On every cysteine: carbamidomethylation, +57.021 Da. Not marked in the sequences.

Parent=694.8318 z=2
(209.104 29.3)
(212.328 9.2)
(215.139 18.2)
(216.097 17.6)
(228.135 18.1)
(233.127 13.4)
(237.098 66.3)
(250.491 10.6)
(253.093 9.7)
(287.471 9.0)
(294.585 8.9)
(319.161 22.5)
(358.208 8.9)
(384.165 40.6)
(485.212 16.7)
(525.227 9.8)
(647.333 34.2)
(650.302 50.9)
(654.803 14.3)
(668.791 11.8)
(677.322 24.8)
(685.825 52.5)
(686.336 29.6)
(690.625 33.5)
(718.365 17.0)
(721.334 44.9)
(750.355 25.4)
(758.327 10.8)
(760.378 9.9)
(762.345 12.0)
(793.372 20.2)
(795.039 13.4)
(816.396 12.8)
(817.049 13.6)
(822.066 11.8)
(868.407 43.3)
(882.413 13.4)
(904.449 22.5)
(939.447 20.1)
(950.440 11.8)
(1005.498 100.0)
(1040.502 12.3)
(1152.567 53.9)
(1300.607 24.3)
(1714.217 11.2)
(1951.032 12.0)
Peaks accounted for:
- a(2), 209.10
- internal QV, 228.14
- b(2), 237.10
- y(3), 319.16
- b(3), 384.17
- b(4), 485.21
- y(6), 647.33
- p-H2O 2+, 685.83
- y(7), 718.37
- y(8), 904.45
- y(9), 1005.50
- y(10), 1152.57
Sequence: [Formyl]-AHFTWATQVGDK
Confidence: 80%
Competing matches: nothing close
Measured neutral mass: 1387.649 Da

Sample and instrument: Source organism: Flavobacterium johnsoniae. The sample: strain: CJ1827 (streptomycin-resistant derivative of ATCC 17061); material: cell lysate; medium: Casitone Yeast Extract (CYE); extract: anti-GFP co-immunoprecipitation after DSSO cross-linking. For digestion, trypsin was used. Recorded on Q Exactive Plus. Note that fragments of known charge are reported as if singly charged.